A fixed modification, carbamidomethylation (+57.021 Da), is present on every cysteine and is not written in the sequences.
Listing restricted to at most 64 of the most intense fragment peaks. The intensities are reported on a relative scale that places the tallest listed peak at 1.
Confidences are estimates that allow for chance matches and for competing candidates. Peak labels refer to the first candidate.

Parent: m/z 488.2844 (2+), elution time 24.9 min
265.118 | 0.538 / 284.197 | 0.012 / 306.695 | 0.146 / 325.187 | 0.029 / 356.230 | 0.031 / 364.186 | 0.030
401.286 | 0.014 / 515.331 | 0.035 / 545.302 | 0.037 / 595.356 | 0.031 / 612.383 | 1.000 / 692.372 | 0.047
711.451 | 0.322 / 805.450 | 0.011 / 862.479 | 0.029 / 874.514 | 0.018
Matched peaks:
265.118 → b2+
306.695 → y5++
325.187 → PNL internal
356.230 → y6++
364.186 → b3+
401.286 → y3+
515.331 → y4+
595.356 → y5-NH3+
612.383 → y5+
711.451 → y6+
874.514 → y7+
Putative peptide: TYVPNLLR (0.99)
Cleavages seen: 5 of 7
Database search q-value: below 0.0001
Measured neutral mass: 974.554 Da
Residues whose order the peaks leave open: L6-R8

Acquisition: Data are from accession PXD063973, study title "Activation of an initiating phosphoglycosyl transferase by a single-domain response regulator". Organism(s): Myxococcus xanthus DK 1622. Sample conditions: strain: DK1622 background; material: cells. The enzyme used for digestion was trypsin. Fragmentation by HCD; spectra measured on Orbitrap Exploris 480.